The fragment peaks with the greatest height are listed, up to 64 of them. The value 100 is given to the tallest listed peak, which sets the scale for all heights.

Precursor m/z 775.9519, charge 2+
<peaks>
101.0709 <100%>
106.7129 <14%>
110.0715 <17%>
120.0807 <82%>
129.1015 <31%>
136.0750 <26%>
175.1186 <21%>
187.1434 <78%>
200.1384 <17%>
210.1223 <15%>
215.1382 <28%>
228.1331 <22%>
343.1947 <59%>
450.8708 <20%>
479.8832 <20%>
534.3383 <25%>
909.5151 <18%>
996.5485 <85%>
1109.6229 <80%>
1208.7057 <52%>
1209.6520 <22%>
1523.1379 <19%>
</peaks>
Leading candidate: TLQVISFIDVLFR, almost certain, 99%
Mods: none
Elemental formula: C74H119N17O19
Matched intensity: 78%
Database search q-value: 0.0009
Protein match: Helicase ARIP4 (RAD54L2, Q9Y4B4)
Precursor neutral mass: 1549.889 Da
Labelled peaks: 175.1186 y1+; 534.3383 y4+; 909.5151 y7+; 996.5485 y8+; 1109.6229 y9+; 1208.7057 y10+; 215.1382 b2+; 343.1947 b3+; 187.1434 a2+; 200.1384 QV-CO internal; 228.1331 QV internal; 101.0709 imm Q; 120.0807 imm F

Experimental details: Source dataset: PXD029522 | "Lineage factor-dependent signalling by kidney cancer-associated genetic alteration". Sample from Homo sapiens. Recorded for this sample: material: cells; health: clear cell renal cell carcinoma; treatment: anti-PAX8 pull-down. The digesting enzyme was trypsin. Which instrument and fragmentation? Q Exactive and HCD.